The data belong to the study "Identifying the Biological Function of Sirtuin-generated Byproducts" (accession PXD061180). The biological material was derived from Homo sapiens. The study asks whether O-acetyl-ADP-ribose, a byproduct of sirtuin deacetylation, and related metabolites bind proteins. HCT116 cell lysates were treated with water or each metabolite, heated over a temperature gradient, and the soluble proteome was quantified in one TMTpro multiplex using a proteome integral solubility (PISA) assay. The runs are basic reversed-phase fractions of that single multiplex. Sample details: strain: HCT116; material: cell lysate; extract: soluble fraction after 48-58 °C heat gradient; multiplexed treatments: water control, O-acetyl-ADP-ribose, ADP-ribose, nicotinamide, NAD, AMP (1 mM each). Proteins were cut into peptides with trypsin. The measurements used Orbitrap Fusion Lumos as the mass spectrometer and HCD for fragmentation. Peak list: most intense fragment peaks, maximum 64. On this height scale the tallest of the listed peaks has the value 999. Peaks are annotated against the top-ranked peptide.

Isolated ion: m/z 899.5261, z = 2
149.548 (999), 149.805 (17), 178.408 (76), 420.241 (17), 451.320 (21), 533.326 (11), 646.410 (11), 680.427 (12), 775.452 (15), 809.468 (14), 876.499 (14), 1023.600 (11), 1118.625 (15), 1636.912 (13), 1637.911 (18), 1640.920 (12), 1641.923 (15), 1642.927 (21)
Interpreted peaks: 451.32 -> y1 +K[TMTpro], 680.43 -> y3 +TQ, 809.47 -> y4 +E, 1023.60 -> y6 +TI, 420.24 -> b1 +[TMTpro]-D, 533.33 -> b2 +L, 646.41 -> b3 +L, 775.45 -> b4 +E, 876.50 -> b5 +T, 1118.63 -> b7 +IE
Peptide candidates: {"[TMTpro]-DLLETIETQK[TMTpro]": 0.90}
PTMs: a TMTpro tag on the N-terminus and a TMTpro tag on K10
Calculated mass: 1797.0381 Da
Precursor error: -0.2 ppm
Explained intensity: 11%
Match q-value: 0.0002
Protein match: GRIP and coiled-coil domain-containing protein 1 (GCC1, Q96CN9)
Position in protein: 16-25
Protein's organism: Homo sapiens
Order taken from the database: T8-Q9